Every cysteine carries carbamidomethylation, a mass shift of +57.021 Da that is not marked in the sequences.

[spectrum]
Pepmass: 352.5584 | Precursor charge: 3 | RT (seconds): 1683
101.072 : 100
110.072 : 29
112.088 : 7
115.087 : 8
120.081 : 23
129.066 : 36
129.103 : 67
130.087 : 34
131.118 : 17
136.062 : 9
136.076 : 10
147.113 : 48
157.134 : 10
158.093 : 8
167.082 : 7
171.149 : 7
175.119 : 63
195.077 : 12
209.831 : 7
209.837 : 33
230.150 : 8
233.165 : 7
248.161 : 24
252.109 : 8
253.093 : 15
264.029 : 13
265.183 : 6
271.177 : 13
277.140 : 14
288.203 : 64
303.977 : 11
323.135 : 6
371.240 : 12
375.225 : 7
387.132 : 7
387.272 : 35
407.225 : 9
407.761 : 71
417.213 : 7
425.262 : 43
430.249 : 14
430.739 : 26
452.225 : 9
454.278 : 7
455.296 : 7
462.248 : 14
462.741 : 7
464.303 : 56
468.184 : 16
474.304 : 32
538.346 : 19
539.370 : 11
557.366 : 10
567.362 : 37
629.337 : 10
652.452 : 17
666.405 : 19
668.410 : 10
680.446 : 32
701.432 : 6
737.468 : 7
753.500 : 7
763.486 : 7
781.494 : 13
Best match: GALTRPVLTK (99%)
Modified residues: none
Elemental formula: C47H86N14O13
Calculated monoisotopic mass: 1054.6499 Da
Mass error: +3.3 ppm
Cleavages seen: 5 of 9
Species: Mus musculus
Precursor neutral mass: 1054.653 Da
Stretches of unproven order: G1-A2, T4-R5, P6-L8
Peak annotations: a2 = 101.07, R-NH3 immonium = 112.09, b2 = 129.07, y1-H2O = 129.10, y1-NH3 = 130.09, y1 = 147.11, y2-H2O = 230.15, y2 = 248.16, LTR internal = 371.24, y7^2+ = 407.76, TRPV internal = 454.28, y8-H2O^2+ = 455.30, y8^2+ = 464.30, y5 = 557.37
Further peaks fit a co-eluting peptide: TDHNLSVLR/3 at m/z 352.19, with y1 = 175.12, y2 = 288.20, y3 = 387.27, b4 = 468.18, y4 = 474.30, y6 = 701.43

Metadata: The sample is from Mus musculus. Digest: trypsin. The method of fragmentation was HCD.